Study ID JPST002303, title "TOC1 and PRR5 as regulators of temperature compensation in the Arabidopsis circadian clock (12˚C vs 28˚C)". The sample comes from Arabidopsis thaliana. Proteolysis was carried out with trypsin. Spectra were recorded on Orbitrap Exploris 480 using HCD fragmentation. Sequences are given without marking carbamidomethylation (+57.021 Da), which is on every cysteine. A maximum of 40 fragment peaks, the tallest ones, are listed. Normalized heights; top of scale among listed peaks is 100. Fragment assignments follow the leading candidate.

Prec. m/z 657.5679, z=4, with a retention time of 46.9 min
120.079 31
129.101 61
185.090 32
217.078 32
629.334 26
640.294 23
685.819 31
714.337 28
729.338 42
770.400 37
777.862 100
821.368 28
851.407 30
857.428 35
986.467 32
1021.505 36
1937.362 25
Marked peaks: 851.407 -> y7 | 1021.505 -> y9 | 685.819 -> y12²⁺ | 729.338 -> y13²⁺ | 777.862 -> y14²⁺ | 821.368 -> y15²⁺ | 770.400 -> b7 | 640.294 -> b6-NH3 | 185.090 -> int SP | 120.079 -> Imm-F
Proposed peptides:
#1 SRLGNELSESPSFSDGLHSSEHVR | low, 60%
#2 another sequence or form | low, 40%
Measured neutral mass: 2626.242 Da